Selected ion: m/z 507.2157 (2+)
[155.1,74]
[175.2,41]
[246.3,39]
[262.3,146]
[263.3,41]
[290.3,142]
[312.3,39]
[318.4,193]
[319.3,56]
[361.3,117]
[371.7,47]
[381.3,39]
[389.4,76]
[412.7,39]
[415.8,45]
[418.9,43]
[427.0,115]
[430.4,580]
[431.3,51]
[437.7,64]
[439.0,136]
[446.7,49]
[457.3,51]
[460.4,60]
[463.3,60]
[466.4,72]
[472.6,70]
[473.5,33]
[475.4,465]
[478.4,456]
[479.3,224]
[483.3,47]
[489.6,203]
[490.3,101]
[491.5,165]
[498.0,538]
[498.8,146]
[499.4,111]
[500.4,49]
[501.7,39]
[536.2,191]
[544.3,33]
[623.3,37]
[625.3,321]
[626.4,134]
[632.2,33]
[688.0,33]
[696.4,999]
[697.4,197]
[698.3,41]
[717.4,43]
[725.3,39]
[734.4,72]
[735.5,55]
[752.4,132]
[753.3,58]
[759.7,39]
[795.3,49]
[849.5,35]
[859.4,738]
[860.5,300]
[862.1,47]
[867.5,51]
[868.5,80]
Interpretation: GPYAM[+15.9949]SEDK - very strong
Mods: oxidation on M5; Elemental formula: C42H64N10O17S; Precursor error: -0.3 ppm; Share of listed intensity explained: 64%; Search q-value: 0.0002
Peaks accounted for: 262.3 is y2 | 478.4 is y4 | 625.3 is y5 | 696.4 is y6 | 859.4 is y7 | 430.4 is y7++ | 155.1 is b2 | 318.4 is b3 | 389.4 is b4 | 536.2 is b5 | 623.3 is b6 | 752.4 is b7 | 867.5 is b8 | 460.4 is y4-H2O | 734.4 is b7-H2O | 849.5 is b8-H2O | 290.3 is a3 | 361.3 is a4 | 498.0 is parent-H2O++ | 626.4 is y5 13C | 697.4 is y6 13C | 753.3 is b7 13C | 860.5 is y7 13C

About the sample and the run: Species listed for the study: Bathymodiolus thermophilus and Bathymodiolus azoricus. Conditions of this sample: material: gill tissue. Digested with trypsin. Expect fragment mass errors of up to 0.5 m/z.